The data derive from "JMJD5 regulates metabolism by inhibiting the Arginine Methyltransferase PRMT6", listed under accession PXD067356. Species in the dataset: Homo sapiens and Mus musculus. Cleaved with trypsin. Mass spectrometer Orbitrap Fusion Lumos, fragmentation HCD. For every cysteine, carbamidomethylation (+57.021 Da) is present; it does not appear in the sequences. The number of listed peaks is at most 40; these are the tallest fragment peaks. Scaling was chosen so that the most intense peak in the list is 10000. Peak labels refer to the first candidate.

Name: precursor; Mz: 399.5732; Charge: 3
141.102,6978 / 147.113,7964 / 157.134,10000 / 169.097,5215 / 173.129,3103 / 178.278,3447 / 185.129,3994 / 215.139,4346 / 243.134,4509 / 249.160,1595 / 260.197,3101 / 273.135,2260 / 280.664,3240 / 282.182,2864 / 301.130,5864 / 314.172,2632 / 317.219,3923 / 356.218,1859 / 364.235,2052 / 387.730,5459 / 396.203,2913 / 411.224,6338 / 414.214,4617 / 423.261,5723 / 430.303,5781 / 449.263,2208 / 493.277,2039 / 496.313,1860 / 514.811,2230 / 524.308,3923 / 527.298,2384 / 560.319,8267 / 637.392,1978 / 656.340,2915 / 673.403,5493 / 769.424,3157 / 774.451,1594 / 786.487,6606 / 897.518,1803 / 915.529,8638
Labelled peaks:
141.10 a2+
147.11 y1+
157.13 int. AL-CO
169.10 b2+
185.13 int. AL
215.14 int. LE-CO
243.13 int. LE
260.20 y2+
273.14 int. HY-CO
280.66 y4++
282.18 b3+
301.13 int. HY
314.17 int. ALE
356.22 int. LEL
364.24 int. LLH
387.73 b7++
411.22 b4+
414.21 int. LHY
423.26 y3+
449.26 y7-H2O++
493.28 int. ELLH
496.31 a5+
514.81 y8++
524.31 b5+
527.30 int. LLHY
560.32 y4+
637.39 b6+
673.40 y5+
774.45 b7+
786.49 y6+
897.52 y7-H2O+
915.53 y7+
Match: PALELLHYLK
Confidence in the match: secure
Formula: C58H93N13O14; Bonds covered: 8 of 9; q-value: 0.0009; Protein's organism: Homo sapiens; Observed mass: 1195.698 Da; Residues whose order the peaks leave open: P1-A2